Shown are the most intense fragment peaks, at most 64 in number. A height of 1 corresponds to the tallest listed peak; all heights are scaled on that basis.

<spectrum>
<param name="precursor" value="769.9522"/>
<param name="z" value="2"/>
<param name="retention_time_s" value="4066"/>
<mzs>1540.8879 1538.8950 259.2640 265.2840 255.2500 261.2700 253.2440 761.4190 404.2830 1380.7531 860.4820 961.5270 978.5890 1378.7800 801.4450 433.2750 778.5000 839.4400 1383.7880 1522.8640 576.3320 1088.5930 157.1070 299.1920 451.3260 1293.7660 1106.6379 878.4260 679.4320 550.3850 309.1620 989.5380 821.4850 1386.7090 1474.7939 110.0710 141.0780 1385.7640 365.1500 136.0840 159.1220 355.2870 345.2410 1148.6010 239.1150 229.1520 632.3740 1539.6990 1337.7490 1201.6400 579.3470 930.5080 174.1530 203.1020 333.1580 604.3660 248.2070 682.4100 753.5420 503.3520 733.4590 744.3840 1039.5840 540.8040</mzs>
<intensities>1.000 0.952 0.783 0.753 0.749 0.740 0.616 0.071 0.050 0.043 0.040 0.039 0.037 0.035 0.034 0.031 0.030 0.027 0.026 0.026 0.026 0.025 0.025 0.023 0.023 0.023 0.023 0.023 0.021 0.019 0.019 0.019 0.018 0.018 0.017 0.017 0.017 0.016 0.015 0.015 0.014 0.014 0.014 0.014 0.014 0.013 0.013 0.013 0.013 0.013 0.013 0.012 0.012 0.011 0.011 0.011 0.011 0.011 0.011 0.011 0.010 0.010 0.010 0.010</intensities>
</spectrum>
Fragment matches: 761.4190 b(4), 860.4820 b(5), 961.5270 a(6), 978.5890 y(6), 433.2750 b(1), 778.5000 y(4), 1088.5930 b(7), 451.3260 y(1), 1106.6379 y(7), 679.4320 y(3), 550.3850 y(2), 989.5380 b(6), 632.3740 b(3), 604.3660 a(3), 744.3840 b(4)-NH3
Proposed sequence: [TMTpro]-QQAEVEVK[TMTpro] - 0.90
Elemental formula: C55[13C]14H117N13[15N]4O21
Calculated monoisotopic mass: 1537.8961 Da
Precursor mass error: -4.1 ppm
Intensity explained: 6%
Bonds covered: 7 of 7
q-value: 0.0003
Stretches of unproven order: none

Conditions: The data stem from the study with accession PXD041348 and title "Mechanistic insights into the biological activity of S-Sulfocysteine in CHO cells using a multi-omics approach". In terms of species, the sample is from Cricetulus griseus. Conditions of this sample: run type: fraction series; strain: CHO-K1 GS; material: cells; extract: tryptic peptides, high pH reversed-phase fraction; fraction: fraction 2. Enzymatic digestion was performed using trypsin. Note that the instrument was timsTOF Pro.